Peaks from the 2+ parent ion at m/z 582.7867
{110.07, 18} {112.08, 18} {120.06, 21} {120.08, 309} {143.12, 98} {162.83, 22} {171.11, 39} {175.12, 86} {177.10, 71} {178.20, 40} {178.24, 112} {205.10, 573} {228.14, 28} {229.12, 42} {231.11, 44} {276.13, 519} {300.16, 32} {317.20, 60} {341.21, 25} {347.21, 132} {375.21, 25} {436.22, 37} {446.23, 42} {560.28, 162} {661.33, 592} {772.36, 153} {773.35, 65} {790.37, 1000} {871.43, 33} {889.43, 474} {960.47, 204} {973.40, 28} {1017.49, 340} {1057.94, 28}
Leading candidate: FGAVETNEAAR, probability 99%
Calculated mass: 1163.5571 Da; Precursor error: +1.5 ppm; Share of listed intensity explained: 93%; Bond coverage: 9 of 10; Source protein: Uncharacterized protein (I4F81_010684, A0ACC3CDZ8); Observed mass: 1163.559 Da; Order not shown by the fragments: none
Ion assignments: 790.37 y7 | 661.33 y6 | 205.10 b2 | 276.13 b3 | 889.43 y8 | 1017.49 y10 | 120.08 imm(F) | 960.47 y9 | 560.28 y5 | 772.36 y7-H2O | 347.21 a4 | 143.12 int. AV-CO | 175.12 y1 | 177.10 a2 | 773.35 y7-NH3 | 317.20 y3 | 229.12 int. VE | 446.23 y4 | 171.11 int. AV | 436.22 y8-H2O++ | 871.43 y8-H2O | 228.14 int. GAV | 375.21 b4

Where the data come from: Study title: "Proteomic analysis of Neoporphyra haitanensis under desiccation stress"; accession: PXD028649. Sampled organism(s): Pyropia haitanensis. The peptides come from proteins digested with trypsin. Spectra were acquired by HCD fragmentation; the instrument was Orbitrap Fusion Lumos.